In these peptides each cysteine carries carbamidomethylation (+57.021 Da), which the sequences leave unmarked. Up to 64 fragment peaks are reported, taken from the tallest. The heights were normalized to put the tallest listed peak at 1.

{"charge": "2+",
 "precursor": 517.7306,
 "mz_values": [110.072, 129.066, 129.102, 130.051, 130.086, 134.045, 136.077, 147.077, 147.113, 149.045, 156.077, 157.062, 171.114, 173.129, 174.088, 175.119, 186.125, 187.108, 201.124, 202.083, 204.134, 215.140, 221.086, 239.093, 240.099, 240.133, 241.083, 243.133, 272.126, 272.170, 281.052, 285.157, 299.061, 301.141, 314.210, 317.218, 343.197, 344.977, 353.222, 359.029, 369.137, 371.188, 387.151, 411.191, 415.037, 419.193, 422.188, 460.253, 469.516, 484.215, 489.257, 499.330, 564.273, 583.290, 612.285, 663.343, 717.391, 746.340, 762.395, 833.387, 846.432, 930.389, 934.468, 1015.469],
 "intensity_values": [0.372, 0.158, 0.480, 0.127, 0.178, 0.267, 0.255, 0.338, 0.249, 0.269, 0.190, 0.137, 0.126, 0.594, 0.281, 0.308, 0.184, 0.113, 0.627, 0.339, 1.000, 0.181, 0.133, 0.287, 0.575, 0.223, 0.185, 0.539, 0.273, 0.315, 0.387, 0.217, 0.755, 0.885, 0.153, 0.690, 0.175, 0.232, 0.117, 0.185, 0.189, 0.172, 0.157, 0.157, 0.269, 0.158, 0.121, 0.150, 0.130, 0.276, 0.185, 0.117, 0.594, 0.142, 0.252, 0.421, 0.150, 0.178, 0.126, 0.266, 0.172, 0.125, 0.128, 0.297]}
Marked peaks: y1 +D = 134.045 | y5 = 484.215 | y6 +V = 583.290 | y7 +Y = 746.340 | y8 +S = 833.387 | b2 +NS = 202.083 | y3-H2O = 272.126 | a2 = 174.088 | imm. H = 110.072 | imm. Y = 136.077
Candidate peptides:
- NSSYVHGGVD | 0.75

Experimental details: The sample derives from Homo sapiens. Experimental condition: strain: HEK293T; material: cell lysate immunoprecipitate; genotype: overexpression of tagged ZMYND8, ubiquitin and SPOP. The proteins were cleaved with trypsin. Source instrument: LTQ Orbitrap Elite. Fragments with a clear isotope pattern were recalculated as singly charged ions.